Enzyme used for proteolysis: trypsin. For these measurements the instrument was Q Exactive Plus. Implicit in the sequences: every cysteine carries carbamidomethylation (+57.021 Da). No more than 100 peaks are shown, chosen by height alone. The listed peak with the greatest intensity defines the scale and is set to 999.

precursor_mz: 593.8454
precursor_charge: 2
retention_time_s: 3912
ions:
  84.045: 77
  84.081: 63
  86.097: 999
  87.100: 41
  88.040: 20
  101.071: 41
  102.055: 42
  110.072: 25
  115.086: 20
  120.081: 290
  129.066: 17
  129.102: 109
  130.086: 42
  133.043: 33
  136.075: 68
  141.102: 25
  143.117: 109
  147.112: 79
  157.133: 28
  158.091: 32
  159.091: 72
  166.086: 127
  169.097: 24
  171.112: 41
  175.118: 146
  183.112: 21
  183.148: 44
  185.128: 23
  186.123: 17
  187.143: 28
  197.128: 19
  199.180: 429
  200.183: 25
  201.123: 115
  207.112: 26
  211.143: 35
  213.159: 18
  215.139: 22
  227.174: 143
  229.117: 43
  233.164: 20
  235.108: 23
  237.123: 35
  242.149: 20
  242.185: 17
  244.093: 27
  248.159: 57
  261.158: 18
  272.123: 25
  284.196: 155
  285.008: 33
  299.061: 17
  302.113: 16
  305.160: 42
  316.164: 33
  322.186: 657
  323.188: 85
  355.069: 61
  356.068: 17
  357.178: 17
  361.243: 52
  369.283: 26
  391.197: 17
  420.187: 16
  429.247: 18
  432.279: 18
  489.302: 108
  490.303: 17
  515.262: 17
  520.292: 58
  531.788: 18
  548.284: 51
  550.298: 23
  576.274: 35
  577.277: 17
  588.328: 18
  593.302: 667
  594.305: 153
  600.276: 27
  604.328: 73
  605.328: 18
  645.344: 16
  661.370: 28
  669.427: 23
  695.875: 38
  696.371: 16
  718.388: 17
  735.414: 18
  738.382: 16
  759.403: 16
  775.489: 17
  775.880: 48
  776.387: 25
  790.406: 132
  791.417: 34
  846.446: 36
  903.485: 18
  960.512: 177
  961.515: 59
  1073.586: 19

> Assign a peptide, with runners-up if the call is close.
LLGLWDGALTK (near certain)

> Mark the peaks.
147.112 (y1); 248.159 (y2); 361.243 (y3); 432.279 (y4); 489.302 (y5); 604.328 (y6); 790.406 (y7); 903.485 (y8); 960.512 (y9); 1073.586 (y10); 227.174 (b2); 284.196 (b3); 129.102 (y1-H2O); 130.086 (y1-NH3); 199.180 (a2); 101.071 (internal GA-CO); 129.066 (internal GA); 143.117 (internal LG-CO); 157.133 (internal AL-CO); 171.112 (internal LG); 185.128 (internal AL); 187.143 (internal LT-CO); 197.128 (internal LT-H2O); 215.139 (internal LT); 242.149 (internal GAL); 244.093 (internal DGA); 302.113 (internal WD); 357.178 (internal DGAL); 84.081 (K-NH3 immonium); 86.097 (L/I immonium); 88.040 (D immonium); 159.091 (W immonium); 87.100 (L/I immonium 13C); 200.183 (a2 13C); 490.303 (y5 13C); 605.328 (y6 13C); 791.417 (y7 13C); 961.515 (y9 13C)

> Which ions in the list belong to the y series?
y1, y2, y3, y4, y5, y6, y7, y8, y9 and y10.